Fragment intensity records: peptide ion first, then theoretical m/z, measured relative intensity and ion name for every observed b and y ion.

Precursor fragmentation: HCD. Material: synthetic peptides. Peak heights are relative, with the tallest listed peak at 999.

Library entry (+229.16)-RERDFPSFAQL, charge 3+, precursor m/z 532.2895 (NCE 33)
(132.102, 180) [y1]
(260.160, 50) [y2]
(336.211, 20) [b3(2+)]
(393.725, 230) [b4(2+)]
(467.259, 50) [b5(2+)]
(515.314, 20) [b2]
(515.785, 10) [b6(2+)]
(559.301, 220) [b7(2+)]
(632.835, 589) [b8(2+)]
(668.354, 999) [b9(2+)]
(732.383, 549) [b10(2+)]
(786.442, 50) [b4]
(809.419, 20) [y7]

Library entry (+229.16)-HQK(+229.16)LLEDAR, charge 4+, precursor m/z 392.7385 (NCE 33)
(175.119, 280) [y1]
(184.118, 140) [b1(2+)]
(246.156, 889) [y2]
(248.147, 420) [b2(2+)]
(284.853, 739) [b3(3+)]
(322.548, 210) [b4(3+)]
(361.183, 210) [y3]
(367.229, 539) [b1]
(426.776, 999) [b3(2+)]
(483.318, 250) [b4(2+)]
(490.226, 350) [y4]
(495.288, 50) [b2]
(537.329, 110) [y7(2+)]
(539.860, 30) [b5(2+)]
(601.359, 50) [y8(2+)]
(603.310, 300) [y5]
(716.394, 90) [y6]

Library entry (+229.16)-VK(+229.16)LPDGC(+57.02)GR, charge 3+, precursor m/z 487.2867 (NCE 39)
(175.119, 190) [y1]
(232.140, 50) [y2]
(329.239, 140) [b1]
(331.140, 30) [y6(2+)]
(343.752, 350) [b2(2+)]
(392.171, 10) [y3]
(400.294, 390) [b3(2+)]
(448.820, 10) [b4(2+)]
(449.193, 999) [y4]
(506.334, 709) [b5(2+)]
(534.845, 170) [b6(2+)]
(564.219, 60) [y5]
(566.311, 180) [y8(2+)]
(614.860, 80) [b7(2+)]
(643.371, 120) [b8(2+)]
(661.272, 270) [y6]
(686.497, 20) [b2]
(774.356, 70) [y7]
(799.581, 10) [b3]
(1131.614, 20) [y8]

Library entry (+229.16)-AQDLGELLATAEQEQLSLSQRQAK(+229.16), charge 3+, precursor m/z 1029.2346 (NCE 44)
(301.207, 310) [b1]
(366.240, 10) [y4(2+)]
(376.276, 210) [y1]
(429.266, 190) [b2]
(430.269, 30) [y5(2+)]
(447.313, 130) [y2]
(544.293, 939) [b3]
(573.843, 10) [y8(2+)]
(575.371, 130) [y3]
(630.385, 20) [y9(2+)]
(657.377, 270) [b4]
(694.415, 30) [y10(2+)]
(714.398, 310) [b5]
(731.473, 30) [y4]
(822.965, 10) [y12(2+)]
(843.441, 999) [b6]
(859.531, 30) [y5]
(923.005, 10) [y14(2+)]
(946.563, 60) [y6]
(956.525, 549) [b7]
(973.529, 20) [y15(2+)]
(1059.647, 50) [y7]
(1069.609, 180) [b8]
(1140.646, 90) [b9]
(1146.679, 100) [y8]
(1241.694, 40) [b10]
(1259.763, 60) [y9]
(1387.822, 70) [y10]
(1441.774, 20) [b12]
(1516.865, 40) [y11]
(1644.923, 30) [y12]
(1773.966, 30) [y13]
(1845.003, 20) [y14]
(1946.050, 20) [y15]

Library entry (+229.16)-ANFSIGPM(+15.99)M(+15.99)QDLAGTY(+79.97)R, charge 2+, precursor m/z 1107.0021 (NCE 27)
(175.119, 170) [y1]
(301.207, 240) [b1]
(415.250, 250) [b2]
(418.149, 90) [y2]
(519.196, 70) [y3]
(562.319, 390) [b3]
(576.218, 350) [y4]
(647.255, 240) [y5]
(649.351, 360) [b4]
(760.339, 869) [y6]
(762.435, 999) [b5]
(819.456, 410) [b6]
(875.366, 90) [y7]
(1338.638, 60) [b10]
(1394.548, 110) [y11]
(1451.569, 370) [y12]
(1453.665, 270) [b11]
(1564.654, 70) [y13]
(1637.786, 130) [b13]
(1651.686, 90) [y14]

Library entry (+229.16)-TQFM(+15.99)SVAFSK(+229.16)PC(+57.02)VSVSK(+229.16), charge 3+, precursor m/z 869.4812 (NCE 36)
(331.218, 220) [b1]
(376.276, 271) [y1]
(459.276, 288) [b2]
(463.308, 305) [y2]
(503.284, 51) [y7(2+)]
(562.376, 119) [y3]
(606.345, 186) [b3]
(649.408, 339) [y4]
(681.913, 169) [y8(2+)]
(725.429, 152) [y9(2+)]
(748.477, 119) [y5]
(753.380, 51) [b4]
(798.963, 119) [y10(2+)]
(801.442, 186) [b10(2+)]
(834.481, 186) [y11(2+)]
(840.412, 51) [b5]
(884.016, 152) [y12(2+)]
(908.507, 85) [y6]
(927.532, 135) [y13(2+)]
(929.983, 34) [b12(2+)]
(939.481, 68) [b6]
(979.518, 34) [b13(2+)]
(1001.049, 17) [y14(2+)]
(1005.560, 999) [y7]
(1010.518, 68) [b7]
(1023.034, 17) [b14(2+)]
(1074.583, 34) [y15(2+)]
(1116.084, 17) [b16(2+)]
(1244.618, 34) [b9]
(1449.850, 51) [y9]
(1596.918, 34) [y10]
(1667.955, 34) [y11]

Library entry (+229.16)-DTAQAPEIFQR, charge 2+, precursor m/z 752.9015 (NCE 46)
(175.119, 589) [y1]
(303.178, 100) [y2]
(345.197, 629) [b1]
(446.245, 450) [b2]
(450.246, 120) [y3]
(517.282, 599) [b3]
(563.330, 210) [y4]
(645.341, 999) [b4]
(692.373, 30) [y5]
(716.378, 549) [b5]
(789.425, 120) [y6]
(813.430, 40) [b6]
(860.462, 60) [y7]
(942.473, 150) [b7]
(988.521, 20) [y8]
(1059.558, 40) [y9]
(1160.606, 100) [y10]

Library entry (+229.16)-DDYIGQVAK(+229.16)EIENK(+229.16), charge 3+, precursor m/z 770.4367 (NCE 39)
(345.197, 360) [b1]
(376.276, 280) [y1]
(460.224, 999) [b2]
(490.319, 310) [y2]
(609.877, 110) [y6(2+)]
(619.361, 230) [y3]
(623.287, 380) [b3]
(645.395, 140) [y7(2+)]
(694.929, 80) [y8(2+)]
(724.911, 150) [b9(2+)]
(732.445, 170) [y4]
(736.371, 190) [b4]
(758.959, 30) [y9(2+)]
(787.469, 160) [y10(2+)]
(789.432, 200) [b10(2+)]
(793.393, 100) [b5]
(844.011, 70) [y11(2+)]
(845.974, 50) [b11(2+)]
(861.488, 130) [y5]
(910.496, 70) [b12(2+)]
(921.452, 160) [b6]
(925.543, 100) [y12(2+)]
(967.517, 40) [b13(2+)]
(983.057, 50) [y13(2+)]
(1020.520, 90) [b7]
(1091.557, 50) [b8]
(1218.746, 20) [y6]
(1289.783, 30) [y7]

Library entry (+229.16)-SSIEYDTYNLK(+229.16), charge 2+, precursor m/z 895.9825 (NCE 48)
(317.202, 629) [b1]
(376.276, 320) [y1]
(404.234, 999) [b2]
(517.318, 350) [b3]
(603.403, 90) [y3]
(646.361, 519) [b4]
(766.466, 50) [y4]
(809.424, 70) [b5]
(867.514, 30) [y5]
(924.451, 350) [b6]
(1025.499, 40) [b7]

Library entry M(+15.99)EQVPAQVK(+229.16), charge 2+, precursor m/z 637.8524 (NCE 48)
(277.085, 546) [b2]
(376.276, 947) [y1]
(405.144, 999) [b3]
(475.344, 453) [y2]
(603.403, 227) [y3]
(674.440, 206) [y4]
(771.493, 484) [y5]
(870.561, 21) [y6]

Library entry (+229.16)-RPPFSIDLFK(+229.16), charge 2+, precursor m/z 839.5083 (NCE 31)
(376.276, 300) [y1]
(386.271, 999) [b1]
(521.798, 40) [b7(2+)]
(523.344, 110) [y2]
(636.428, 649) [y3]
(646.876, 150) [y9(2+)]
(651.874, 30) [b9(2+)]
(751.455, 80) [y4]
(951.571, 40) [y6]
(1042.588, 639) [b7]
(1155.672, 30) [b8]
(1195.692, 30) [y8]
(1292.745, 769) [y9]
(1302.741, 110) [b9]

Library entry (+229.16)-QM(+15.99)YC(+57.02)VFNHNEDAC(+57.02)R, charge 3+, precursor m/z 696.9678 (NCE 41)
(120.081, 599) [imm. F]
(175.119, 430) [y1]
(335.150, 90) [y2]
(358.229, 539) [b1]
(406.187, 999) [y3]
(451.183, 140) [y7(2+)]
(505.264, 509) [b2]
(521.214, 350) [y4]
(650.256, 380) [y5]
(668.328, 360) [b3]
(828.358, 400) [b4]
(901.358, 440) [y7]
(927.427, 200) [b5]
(1015.401, 290) [y8]
(1162.469, 220) [y9]
(1188.538, 70) [b7]
(1261.538, 50) [y10]
(1421.568, 30) [y11]